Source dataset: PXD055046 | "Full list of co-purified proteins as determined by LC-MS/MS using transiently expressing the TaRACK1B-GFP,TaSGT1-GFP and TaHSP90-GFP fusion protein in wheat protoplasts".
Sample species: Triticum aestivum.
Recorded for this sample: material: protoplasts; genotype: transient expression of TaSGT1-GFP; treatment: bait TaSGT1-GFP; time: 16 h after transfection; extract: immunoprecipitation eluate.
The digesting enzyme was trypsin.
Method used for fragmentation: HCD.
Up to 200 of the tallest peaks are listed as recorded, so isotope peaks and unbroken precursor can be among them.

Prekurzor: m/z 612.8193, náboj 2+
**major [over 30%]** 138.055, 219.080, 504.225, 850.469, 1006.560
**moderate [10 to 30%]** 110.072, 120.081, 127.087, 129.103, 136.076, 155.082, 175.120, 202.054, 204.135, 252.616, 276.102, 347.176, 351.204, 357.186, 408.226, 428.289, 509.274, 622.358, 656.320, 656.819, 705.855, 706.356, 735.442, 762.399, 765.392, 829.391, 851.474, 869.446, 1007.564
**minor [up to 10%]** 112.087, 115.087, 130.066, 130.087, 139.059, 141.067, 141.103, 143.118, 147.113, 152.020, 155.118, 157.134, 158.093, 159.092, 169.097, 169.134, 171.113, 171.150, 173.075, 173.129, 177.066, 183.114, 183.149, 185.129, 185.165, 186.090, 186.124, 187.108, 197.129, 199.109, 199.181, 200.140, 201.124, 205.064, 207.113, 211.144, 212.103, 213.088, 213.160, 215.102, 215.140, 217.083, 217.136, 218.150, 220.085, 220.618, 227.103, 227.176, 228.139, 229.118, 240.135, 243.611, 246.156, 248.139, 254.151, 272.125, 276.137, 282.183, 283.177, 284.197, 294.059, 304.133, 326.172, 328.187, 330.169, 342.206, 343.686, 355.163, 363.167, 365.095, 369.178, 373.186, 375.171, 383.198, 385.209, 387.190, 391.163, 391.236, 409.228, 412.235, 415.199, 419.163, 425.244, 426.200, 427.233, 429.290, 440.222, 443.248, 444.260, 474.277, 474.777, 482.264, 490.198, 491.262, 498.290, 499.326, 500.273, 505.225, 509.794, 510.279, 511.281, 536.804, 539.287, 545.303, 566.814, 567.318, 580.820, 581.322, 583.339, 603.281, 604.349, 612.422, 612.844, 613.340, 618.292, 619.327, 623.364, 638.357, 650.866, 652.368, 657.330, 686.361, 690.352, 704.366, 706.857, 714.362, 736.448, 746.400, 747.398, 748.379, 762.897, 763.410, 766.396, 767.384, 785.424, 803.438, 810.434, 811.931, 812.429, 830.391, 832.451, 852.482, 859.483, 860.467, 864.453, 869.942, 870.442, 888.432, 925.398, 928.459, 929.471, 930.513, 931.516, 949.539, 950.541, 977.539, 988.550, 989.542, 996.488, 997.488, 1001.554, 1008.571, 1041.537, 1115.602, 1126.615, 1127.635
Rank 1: AM[Oxidation]GVDILTGFGK
Conf.: 99%
Alternatives: n/a
Formula: C54H89N13O17S
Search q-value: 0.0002
Order taken from the database: A1-M2
Peaks accounted for:
| m/z | ion |
|---|---|
| 147.11 | y1 |
| 204.14 | y2 |
| 351.20 | y3 |
| 408.23 | y4 |
| 509.27 | y5 |
| 622.36 | y6 |
| 735.44 | y7 |
| 850.47 | y8 |
| 949.54 | y9 |
| 1006.56 | y10 |
| 219.08 | b2 |
| 276.10 | b3 |
| 375.17 | b4 |
| 490.20 | b5 |
| 603.28 | b6 |
| 129.10 | y1-H2O |
| 130.09 | y1-NH3 |
| 186.12 | y2-H2O |
| 187.11 | y2-NH3 |
| 491.26 | y5-H2O |
| 604.35 | y6-H2O |
| 832.45 | y8-H2O |
| 988.55 | y10-H2O |
| 989.54 | y10-NH3 |
| 155.08 | b2-CH4SO |
| 212.10 | b3-CH4SO |
| 426.20 | b5-CH4SO |
| 539.29 | b6-CH4SO |
| 652.37 | b7-CH4SO |
| 810.43 | b9-CH4SO |
| 347.18 | a4 |
| 580.82 | prec-CH4SO++ |
| 272.13 | internal GVD |
| 304.13 | internal M[Oxidation]GV |
| 328.19 | internal VDI |
| 342.21 | internal DIL |
| 363.17 | internal TGFG |
| 385.21 | internal GVDI |
| 419.16 | internal M[Oxidation]GVD |
| 120.08 | immonium F |
| 220.09 | b2 M+1 |
| 409.23 | y4 M+1 |
| 510.28 | y5 M+1 |
| 511.28 | y5 M+2 |
| 581.32 | prec-CH4SO++ M+1 |
| 623.36 | y6 M+1 |
| 736.45 | y7 M+1 |
| 851.47 | y8 M+1 |
| 852.48 | y8 M+2 |
| 950.54 | y9 M+1 |
| 1007.56 | y10 M+1 |
| 1008.57 | y10 M+2 |